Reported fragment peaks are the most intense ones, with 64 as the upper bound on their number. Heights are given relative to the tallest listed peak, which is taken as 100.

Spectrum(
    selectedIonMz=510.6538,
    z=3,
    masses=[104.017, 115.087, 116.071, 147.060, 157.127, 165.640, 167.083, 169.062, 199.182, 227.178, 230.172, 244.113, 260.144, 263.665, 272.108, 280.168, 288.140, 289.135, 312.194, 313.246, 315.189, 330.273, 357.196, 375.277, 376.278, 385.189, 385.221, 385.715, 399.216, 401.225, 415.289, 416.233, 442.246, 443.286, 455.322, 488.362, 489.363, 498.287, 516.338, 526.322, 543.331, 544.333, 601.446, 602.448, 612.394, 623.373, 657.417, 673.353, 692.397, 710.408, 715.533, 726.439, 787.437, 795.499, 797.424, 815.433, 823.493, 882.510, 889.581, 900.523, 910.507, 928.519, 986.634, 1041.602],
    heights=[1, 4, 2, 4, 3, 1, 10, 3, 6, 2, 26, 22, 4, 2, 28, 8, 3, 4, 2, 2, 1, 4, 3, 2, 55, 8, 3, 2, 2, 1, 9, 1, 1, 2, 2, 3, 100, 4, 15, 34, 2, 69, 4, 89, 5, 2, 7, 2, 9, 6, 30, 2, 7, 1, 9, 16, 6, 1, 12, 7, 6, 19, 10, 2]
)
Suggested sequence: EGK(+229.16)PC(+71.04)IIIK(+229.16)
Match probability: 99%
Modifications: a TMT 6/10/11-plex tag on K3, propionamide on C5 and a TMT 6/10/11-plex tag on K9 | Elemental formula: C64[13C]8H126N14[15N]2O17S | Theoretical neutral mass: 1528.9417 Da | Error: -1.4 ppm | Explained intensity: 83% | Cleavages seen: 6 of 8 | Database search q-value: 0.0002 | Neutral mass: 1528.940 Da
Assignments: 489.363 y2, 602.448 y3, 544.333 b3, 376.278 y1, 526.322 b3-H2O, 715.533 y4, 272.108 int. PC(+71.04), 230.172 intact tag, 244.113 int. PC(+71.04)-CO, 928.519 b6, 815.433 b5, 516.338 a3, 889.581 y5, 986.634 y6, 797.424 b5-H2O, 415.289 int. GK(+229.16), 900.523 a6, 787.437 a5, 199.182 int. II-CO, 910.507 b6-H2O, 260.144 int. C(+71.04)I-CO, 288.140 int. C(+71.04)I, 169.062 b2-H2O, 1041.602 b7, 227.178 int. II, 263.665 b3-H2O++, 399.216 b5-H2O++, 312.194 b4-H2O++, 623.373 b4-H2O, 455.322 int. K(+229.16)P, 401.225 int. C(+71.04)II

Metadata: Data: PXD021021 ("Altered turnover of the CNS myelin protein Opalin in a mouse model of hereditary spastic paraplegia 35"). Material from Mus musculus was analysed. Experimental condition: material: brain myelin; mixed conditions: wild type and FA2H knockout at 6, 13 and 17 months. The enzyme used for digestion was trypsin. Instrument = LTQ Orbitrap Velos. Peaks come from MaxQuant's processed lists, in which most multiply charged fragments are given as 1+.